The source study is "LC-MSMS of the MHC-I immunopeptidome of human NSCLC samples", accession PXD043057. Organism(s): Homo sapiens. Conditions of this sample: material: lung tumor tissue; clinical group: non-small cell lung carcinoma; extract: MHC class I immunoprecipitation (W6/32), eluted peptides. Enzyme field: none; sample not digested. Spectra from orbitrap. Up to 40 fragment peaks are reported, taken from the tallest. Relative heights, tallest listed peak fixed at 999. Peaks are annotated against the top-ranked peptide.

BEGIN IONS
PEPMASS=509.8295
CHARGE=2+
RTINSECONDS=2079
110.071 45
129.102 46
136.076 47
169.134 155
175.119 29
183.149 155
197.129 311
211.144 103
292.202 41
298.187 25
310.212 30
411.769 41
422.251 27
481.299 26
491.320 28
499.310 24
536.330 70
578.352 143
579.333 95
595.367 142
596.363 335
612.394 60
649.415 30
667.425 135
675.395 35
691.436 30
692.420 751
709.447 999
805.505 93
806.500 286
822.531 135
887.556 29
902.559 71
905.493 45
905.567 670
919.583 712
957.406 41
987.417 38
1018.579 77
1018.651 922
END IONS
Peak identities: 709.447 = y6, 1018.651 = p, 692.420 = y6-17, 919.583 = y8, 197.129 = b2, 183.149 = PL-28 internal, 169.134 = a2, 578.352 = PPARR internal, 595.367 = y5-17, 822.531 = y7, 211.144 = PL internal, 805.505 = y7-17, 902.559 = y8-17, 612.394 = y5, 411.769 = y7^2, 292.202 = b3-18, 310.212 = b3, 887.556 = b8, 422.251 = PPAR internal, 481.299 = PARR internal, 298.187 = y5-17^2
Assignment: VPLPPARRL
Estimated confidence: 0.99
Mods: none
Formula: C47H83N15O10
Precursor mass error: -0.3 ppm
Intensity explained: 70%
Cleavages seen: 5 of 8
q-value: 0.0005
Order not fixed by the main ion series: P5-R8